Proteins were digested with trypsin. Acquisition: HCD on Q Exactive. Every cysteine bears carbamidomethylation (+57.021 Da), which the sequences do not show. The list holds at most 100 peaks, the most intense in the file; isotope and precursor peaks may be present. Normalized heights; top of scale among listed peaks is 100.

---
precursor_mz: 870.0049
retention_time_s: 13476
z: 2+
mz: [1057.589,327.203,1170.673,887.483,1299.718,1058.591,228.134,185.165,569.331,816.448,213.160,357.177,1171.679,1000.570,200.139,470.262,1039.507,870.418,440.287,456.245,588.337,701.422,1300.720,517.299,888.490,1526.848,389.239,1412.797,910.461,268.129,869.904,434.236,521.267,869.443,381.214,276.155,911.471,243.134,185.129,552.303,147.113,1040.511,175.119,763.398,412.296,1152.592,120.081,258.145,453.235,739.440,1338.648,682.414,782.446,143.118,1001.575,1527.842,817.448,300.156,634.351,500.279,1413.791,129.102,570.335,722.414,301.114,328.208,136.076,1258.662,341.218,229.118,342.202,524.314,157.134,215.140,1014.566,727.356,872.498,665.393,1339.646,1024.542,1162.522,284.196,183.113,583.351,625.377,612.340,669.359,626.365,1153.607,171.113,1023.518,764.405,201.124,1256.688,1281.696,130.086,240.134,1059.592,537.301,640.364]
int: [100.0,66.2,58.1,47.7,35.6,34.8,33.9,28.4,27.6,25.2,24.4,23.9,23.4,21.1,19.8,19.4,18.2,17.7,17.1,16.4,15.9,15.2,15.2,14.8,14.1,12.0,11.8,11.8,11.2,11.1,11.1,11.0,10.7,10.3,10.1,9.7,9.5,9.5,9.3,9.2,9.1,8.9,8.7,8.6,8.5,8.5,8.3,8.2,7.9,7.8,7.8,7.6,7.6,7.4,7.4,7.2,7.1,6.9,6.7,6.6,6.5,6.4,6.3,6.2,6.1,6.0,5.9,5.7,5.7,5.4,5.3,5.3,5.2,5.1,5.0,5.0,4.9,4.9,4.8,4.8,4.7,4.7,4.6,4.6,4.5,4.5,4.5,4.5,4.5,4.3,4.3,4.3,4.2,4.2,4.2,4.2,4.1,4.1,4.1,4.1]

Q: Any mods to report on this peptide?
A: No reportable modification.

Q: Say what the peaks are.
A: y1-H2O 129.102 | y1-NH3 130.086 | int LG-CO 143.118 | y1 147.113 | int LA-CO 157.134 | int LG 171.113 | int LA 185.129 | a2 185.165 | int IN-CO 200.139 | int DL-CO 201.124 | b2 213.160 | int LE-CO 215.140 | int IN 228.134 | int DL 229.118 | int LE 243.134 | y2-H2O 258.145 | y2 276.155 | int LGL 284.196 | int ELG 300.156 | b3 327.203 | b3 isotope 328.208 | int INL 341.218 | int NLE 357.177 | y3 389.239 | b4 440.287 | int INLE 470.262 | y4 517.299 | b5-NH3 552.303 | b5 569.331 | b5 isotope 570.335 | y5 588.337 | b6-NH3 665.393 | b6 682.414 | y6 701.422 | b7-NH3 722.414 | b7 739.440 | y7 816.448 | y7 isotope 817.448 | y8 887.483 | y8 isotope 888.490 | y9 1000.570 | y9 isotope 1001.575 | y10 1057.589 | y10 isotope 1058.591 | y10 2nd isotope 1059.592 | y11 1170.673 | y11 isotope 1171.679 | y12-H2O 1281.696 | y12 1299.718 | y12 isotope 1300.720 | y13 1412.797 | y13 isotope 1413.791 | y14 1526.848 | y14 isotope 1527.842

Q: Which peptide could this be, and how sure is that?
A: VINLELGLADLAQIEK
Match confidence: secure

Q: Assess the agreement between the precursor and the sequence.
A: The theoretical m/z is 870.0011, which gives an error of +4.4 ppm.

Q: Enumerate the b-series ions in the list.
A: b2, b3, b4, b5, b6 and b7.

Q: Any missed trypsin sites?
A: None.

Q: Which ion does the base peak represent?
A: At m/z 1057.589 the ion is y10, which denotes the last 10 residues (GLADLAQIEK), charge 1+.